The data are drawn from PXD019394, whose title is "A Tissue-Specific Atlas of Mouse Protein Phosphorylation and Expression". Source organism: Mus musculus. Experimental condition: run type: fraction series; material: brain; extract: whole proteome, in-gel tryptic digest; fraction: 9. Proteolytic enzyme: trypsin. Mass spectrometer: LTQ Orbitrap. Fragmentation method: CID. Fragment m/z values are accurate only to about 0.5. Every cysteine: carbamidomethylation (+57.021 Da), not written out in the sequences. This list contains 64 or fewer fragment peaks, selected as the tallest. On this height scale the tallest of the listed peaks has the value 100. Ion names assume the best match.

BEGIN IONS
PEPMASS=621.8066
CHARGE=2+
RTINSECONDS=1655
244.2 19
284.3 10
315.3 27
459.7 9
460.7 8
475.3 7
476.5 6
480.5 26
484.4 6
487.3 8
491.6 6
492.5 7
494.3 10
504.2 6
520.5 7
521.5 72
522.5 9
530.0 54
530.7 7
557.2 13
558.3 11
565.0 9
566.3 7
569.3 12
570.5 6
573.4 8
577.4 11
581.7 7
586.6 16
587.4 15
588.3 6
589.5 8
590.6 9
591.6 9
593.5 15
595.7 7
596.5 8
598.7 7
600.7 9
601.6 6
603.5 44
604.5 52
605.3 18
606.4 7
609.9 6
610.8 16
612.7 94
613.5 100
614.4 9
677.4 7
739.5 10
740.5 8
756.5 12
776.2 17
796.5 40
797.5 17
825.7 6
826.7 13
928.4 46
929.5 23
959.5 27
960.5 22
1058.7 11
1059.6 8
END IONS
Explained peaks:
m/z 315.3: y3
m/z 487.3: y5
m/z 739.5: y7
m/z 796.5: y8
m/z 959.5: y9
m/z 480.5: y9++
m/z 1058.7: y10
m/z 530.0: y10++
m/z 586.6: y11++
m/z 284.3: b3
m/z 756.5: b7
m/z 928.4: b9
m/z 612.7: prec-H2O++
m/z 797.5: y8 M+1
m/z 929.5: b9 M+1
m/z 960.5: y9 M+1
m/z 1059.6: y10 M+1
Leading candidate: ALVYGN[Deamidated]HGDPAK
Posterior probability: 98%
Other possibilities: none found
PTMs: deamidation on N6
Bond coverage: 7 of 11
Species: Mus musculus
Neutral mass: 1241.599 Da